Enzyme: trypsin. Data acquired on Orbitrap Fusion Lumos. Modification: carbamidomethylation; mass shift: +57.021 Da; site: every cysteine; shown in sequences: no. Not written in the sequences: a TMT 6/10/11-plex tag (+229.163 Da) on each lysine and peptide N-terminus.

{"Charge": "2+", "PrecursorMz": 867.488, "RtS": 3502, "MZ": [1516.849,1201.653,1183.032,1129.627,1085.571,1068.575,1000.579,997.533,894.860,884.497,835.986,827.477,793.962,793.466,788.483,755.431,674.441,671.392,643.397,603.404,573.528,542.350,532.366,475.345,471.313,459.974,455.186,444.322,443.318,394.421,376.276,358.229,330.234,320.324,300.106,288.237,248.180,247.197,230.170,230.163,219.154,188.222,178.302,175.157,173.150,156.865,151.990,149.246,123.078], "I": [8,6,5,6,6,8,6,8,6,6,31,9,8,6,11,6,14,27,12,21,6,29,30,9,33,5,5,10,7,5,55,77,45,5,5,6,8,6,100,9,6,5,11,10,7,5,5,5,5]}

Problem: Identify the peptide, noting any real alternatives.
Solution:
* QLAEM[+15.9949]QNAAGVK, probability 99%

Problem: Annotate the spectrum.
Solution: [(230.170, "whole tag"), (358.229, "b1"), (376.276, "y1"), (330.234, "a1"), (471.313, "b2"), (532.366, "y3"), (542.350, "b3"), (671.392, "b4"), (603.404, "y4"), (674.441, "y5"), (643.397, "a4"), (788.483, "y6"), (475.345, "y2"), (443.318, "a2")]

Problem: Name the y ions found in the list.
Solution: y1, y2, y3, y4, y5 and y6.

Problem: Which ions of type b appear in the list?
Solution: b1, b2, b3 and b4.

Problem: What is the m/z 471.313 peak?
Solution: Peak at m/z 471.313, assigned b2: the first 2 residues (QL), charge 1+.

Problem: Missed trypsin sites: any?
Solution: There are none.